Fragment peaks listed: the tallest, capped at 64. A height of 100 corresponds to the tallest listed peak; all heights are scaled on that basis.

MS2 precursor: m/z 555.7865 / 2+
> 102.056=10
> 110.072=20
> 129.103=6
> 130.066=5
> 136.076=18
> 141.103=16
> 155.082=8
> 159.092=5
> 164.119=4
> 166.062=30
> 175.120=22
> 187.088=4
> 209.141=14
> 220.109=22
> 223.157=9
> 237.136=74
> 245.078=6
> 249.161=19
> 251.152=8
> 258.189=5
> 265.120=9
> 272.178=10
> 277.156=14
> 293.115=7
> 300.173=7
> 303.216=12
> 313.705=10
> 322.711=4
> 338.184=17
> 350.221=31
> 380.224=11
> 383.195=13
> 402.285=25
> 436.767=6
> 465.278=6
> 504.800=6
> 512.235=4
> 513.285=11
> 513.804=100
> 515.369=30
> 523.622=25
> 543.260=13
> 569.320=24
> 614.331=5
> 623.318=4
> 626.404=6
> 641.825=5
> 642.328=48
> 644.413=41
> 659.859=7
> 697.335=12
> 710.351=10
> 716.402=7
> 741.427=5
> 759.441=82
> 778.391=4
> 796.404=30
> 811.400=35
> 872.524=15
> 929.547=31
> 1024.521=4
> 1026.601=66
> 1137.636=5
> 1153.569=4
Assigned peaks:
  175.120 y1+ +R
  338.184 y2+ +Y
  623.318 y5+ +AVD
  710.351 y6+ +S
  811.400 y7+ +T
  300.173 b2+ +LW
  272.178 a2+
  136.076 imm. Y
  159.092 imm. W
Call: LWTSAVDYR (90%)
Elemental formula: C51H75N13O15 | Monoisotopic mass: 1109.5506 Da | Precursor error: +7.1 ppm | Explained intensity: 11% | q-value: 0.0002 | Source protein: Isoleucine--tRNA ligase (ileS, A0A4P6HQX8) | Location: 634-642
Likely also present: VHIYEPGLDELVKR [z=3] - b2+ 237.136, y2+ 303.216, b3+ 350.221, y3+ 402.285, b4+ 513.285, y4+ 515.369, b5+ 642.328, y5+ 644.413, y6+ 759.441, b7+ 796.404, y7+ 872.524, y8+ 929.547, b9+ 1024.521, y9+ 1026.601

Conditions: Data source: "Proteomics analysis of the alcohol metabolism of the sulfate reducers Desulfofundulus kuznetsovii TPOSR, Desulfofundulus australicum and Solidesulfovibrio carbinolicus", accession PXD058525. Sample details: material: cells; genotype: wild type; treatment: electron donor: ethanol; dose: 20 mM; medium: sulfate basal medium with cobalt and vitamin B12; time: mid-exponential phase. The digestion used trypsin. These are HCD spectra acquired on Orbitrap Exploris 480.